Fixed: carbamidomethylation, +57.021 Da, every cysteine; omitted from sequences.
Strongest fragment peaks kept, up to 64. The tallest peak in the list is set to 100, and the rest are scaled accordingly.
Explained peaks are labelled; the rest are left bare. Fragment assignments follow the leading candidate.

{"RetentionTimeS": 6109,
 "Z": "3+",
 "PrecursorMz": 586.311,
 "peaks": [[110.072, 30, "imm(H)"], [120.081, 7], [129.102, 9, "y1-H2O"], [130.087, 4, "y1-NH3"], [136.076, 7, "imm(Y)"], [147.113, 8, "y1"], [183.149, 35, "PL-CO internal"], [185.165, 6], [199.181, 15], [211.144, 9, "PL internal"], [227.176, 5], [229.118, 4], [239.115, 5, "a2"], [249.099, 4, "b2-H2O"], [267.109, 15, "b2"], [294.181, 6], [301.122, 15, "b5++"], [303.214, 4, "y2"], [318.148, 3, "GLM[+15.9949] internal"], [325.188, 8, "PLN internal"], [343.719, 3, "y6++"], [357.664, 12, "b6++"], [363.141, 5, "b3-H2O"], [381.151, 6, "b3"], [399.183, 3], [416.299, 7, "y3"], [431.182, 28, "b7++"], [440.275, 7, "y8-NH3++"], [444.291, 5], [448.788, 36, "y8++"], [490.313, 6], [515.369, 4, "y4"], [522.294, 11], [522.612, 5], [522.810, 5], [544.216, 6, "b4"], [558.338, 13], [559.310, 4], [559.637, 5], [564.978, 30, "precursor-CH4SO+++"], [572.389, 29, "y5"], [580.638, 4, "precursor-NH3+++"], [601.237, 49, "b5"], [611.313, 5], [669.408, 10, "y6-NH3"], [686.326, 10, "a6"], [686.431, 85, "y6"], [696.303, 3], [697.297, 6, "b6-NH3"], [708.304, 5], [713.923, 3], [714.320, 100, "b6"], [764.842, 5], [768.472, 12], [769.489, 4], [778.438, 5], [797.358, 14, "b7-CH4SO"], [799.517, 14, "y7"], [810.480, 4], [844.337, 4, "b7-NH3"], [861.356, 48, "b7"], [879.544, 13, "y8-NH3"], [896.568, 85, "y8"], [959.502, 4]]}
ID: HENYGLM[+15.9949]PLNGVLRK
Confidence: firm, 99%
Formula: C77H125N23O22S
Theoretical neutral mass: 1755.9090 Da
Intensity explained: 84%
Cleavages seen: 13 of 14
Species: Homo sapiens
Order taken from the database: H1-E2

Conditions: The sample was sourced from Homo sapiens. The sample: method: Q Exactive, LC-MS/MS. Digest: trypsin. Peptides were fragmented with HCD.